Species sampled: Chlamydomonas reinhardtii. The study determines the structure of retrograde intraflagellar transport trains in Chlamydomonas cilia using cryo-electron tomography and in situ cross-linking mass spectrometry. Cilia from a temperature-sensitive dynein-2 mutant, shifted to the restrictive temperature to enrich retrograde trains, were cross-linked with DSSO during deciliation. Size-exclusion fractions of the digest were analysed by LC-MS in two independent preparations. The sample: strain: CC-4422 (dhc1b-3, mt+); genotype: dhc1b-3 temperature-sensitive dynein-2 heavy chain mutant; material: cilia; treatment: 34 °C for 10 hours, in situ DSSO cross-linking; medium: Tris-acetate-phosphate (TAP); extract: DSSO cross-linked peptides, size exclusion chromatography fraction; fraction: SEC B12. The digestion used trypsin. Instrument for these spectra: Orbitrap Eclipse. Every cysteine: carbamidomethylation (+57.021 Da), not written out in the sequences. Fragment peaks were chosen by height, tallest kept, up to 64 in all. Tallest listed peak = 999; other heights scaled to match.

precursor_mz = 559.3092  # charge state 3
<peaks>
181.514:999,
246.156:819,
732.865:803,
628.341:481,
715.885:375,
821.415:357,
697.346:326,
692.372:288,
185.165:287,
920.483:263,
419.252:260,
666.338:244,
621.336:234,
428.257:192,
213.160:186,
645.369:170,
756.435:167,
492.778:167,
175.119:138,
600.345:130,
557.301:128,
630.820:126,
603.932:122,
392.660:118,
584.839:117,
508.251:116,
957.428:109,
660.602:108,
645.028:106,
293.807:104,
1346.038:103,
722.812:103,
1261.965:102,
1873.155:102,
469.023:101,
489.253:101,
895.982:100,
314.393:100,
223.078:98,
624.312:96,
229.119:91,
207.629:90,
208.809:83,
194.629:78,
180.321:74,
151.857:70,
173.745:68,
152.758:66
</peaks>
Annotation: 175.119 y1 | 246.156 y2 | 508.251 y4 | 621.336 y5 | 692.372 y6 | 821.415 y7 | 920.483 y8 | 557.301 b5 | 628.341 b6 | 756.435 b7 | 428.257 b8++ | 492.778 b9++ | 584.839 b11++ | 715.885 b13++ | 419.252 b8-H2O++ | 600.345 a6 | 229.119 int(VE)
Match: RDATLAKVEALFDAR (prob. 0.99)
Mass error: +0.3 ppm; Share of listed intensity explained: 45%; Source protein: Uncharacterized protein (CHLRE_04g215250v5, A0A2K3DTS5); Position in protein: 2040-2054; Observed mass: 1674.906 Da; Stretches of unproven order: R1-L5, F12-D13